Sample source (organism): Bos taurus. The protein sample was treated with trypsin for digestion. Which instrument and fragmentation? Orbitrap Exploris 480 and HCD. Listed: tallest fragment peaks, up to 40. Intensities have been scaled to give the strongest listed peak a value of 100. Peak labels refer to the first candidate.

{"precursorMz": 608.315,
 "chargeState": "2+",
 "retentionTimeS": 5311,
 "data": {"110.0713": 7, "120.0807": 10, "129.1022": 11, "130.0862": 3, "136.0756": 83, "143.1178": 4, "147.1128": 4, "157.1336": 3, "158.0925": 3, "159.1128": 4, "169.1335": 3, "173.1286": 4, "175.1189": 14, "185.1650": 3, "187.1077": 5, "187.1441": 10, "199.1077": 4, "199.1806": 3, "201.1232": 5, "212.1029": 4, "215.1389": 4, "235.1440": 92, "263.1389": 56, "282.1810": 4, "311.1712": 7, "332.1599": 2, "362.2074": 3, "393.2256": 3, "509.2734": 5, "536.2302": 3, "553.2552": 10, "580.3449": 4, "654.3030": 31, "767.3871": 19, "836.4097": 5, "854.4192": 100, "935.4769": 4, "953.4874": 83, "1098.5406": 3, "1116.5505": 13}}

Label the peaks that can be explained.
imm F at 120.0807; imm Y at 136.0756; y1-NH3+ at 158.0925; int. VS-CO at 159.1128; int. SL-CO at 173.1286; y1+ at 175.1189; int. VS at 187.1077; int. LT-CO at 187.1441; int. SL at 201.1232; int. LT at 215.1389; a2+ at 235.1440; b2+ at 263.1389; b3+ at 362.2074; y3+ at 393.2256; y4-NH3+ at 536.2302; y4+ at 553.2552; y5+ at 654.3030; y6+ at 767.3871; y7-H2O+ at 836.4097; y7+ at 854.4192; y8-H2O+ at 935.4769; y8+ at 953.4874; y9-H2O+ at 1098.5406; y9+ at 1116.5505

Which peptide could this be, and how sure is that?
VYVSLTC[Carbamidomethyl]AFR
Estimated confidence: 0.99

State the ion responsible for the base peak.
Peak m/z 854.4192 -> y7+: the last 7 residues (SLTCAFR), charge 1+.

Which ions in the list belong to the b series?
b2 and b3.

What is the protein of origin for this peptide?
S-arrestin (SAG, P08168), residues 57 to 66.